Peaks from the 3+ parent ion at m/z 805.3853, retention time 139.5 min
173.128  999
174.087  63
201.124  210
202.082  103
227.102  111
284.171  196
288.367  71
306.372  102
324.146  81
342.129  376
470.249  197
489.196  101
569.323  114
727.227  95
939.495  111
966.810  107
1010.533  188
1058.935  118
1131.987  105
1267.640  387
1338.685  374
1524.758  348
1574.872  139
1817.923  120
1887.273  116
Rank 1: SINSPEDFWAEQAEQIVWHK [90%]
Mods: none
Precursor mass error: +0.1 ppm
Intensity explained: 80%
Backbone bonds with an ion: 9 of 19
Protein: Acyl-CoA synthetase short-chain family member 3, mitochondrial (MEDL_46932, A0A8S3TSF1)
Location: 52-71
Precursor neutral mass: 2413.134 Da
Fragment assignments: 284.171 [y2], 470.249 [y3], 569.323 [y4], 939.495 [y7], 1010.533 [y8], 1267.640 [y10], 1338.685 [y11], 1524.758 [y12], 201.124 [b2], 173.128 [a2], 174.087 [int NS-CO], 202.082 [int NS], 227.102 [int PE], 324.146 [int WH], 342.129 [int PED], 489.196 [int PEDF]

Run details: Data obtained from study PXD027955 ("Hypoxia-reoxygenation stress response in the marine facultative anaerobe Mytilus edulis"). Origin (species): Mytilus edulis. Proteins were proteolysed with trypsin. Tandem mass spectra were obtained on Q Exactive.